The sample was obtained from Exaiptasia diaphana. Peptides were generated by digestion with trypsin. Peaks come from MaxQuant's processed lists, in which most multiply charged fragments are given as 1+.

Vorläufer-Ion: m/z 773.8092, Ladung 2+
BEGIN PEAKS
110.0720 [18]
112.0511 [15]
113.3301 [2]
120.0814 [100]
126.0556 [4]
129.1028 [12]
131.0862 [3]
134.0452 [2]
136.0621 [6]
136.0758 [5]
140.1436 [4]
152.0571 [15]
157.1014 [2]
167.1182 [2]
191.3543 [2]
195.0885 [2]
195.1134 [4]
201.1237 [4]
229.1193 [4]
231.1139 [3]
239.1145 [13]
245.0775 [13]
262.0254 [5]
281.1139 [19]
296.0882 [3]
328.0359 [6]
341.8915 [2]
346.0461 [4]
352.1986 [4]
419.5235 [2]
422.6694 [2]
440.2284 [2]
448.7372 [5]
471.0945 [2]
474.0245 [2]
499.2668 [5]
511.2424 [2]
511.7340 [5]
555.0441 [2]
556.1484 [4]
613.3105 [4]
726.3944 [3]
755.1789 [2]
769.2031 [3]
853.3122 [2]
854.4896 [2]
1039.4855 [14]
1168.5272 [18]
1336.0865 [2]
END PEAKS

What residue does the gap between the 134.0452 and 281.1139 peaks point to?
That is a gap of 147.0687, so it matches phenylalanine (F) (residue mass 147.0684).

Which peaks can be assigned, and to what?
120.0814 is Imm-F, 281.1139 is y2, 1168.5272 is b10-H3PO4, 110.0720 is Imm-H, 1039.4855 is b9-H3PO4, 245.0775 is int(ED), 239.1145 is b2, 499.2668 is b4, 613.3105 is b5, 352.1986 is b3, 726.3944 is b6, 134.0452 is y1

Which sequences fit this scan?
HTIFNIS(+79.97)EDEFD, probability 99%

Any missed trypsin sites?
None present.

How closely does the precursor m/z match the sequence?
The calculated m/z is 773.8085, so the error is +0.9 ppm.

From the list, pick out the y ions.
y1 and y2.

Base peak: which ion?
m/z 120.0814 is due to Imm-F, that is, the immonium ion of phenylalanine.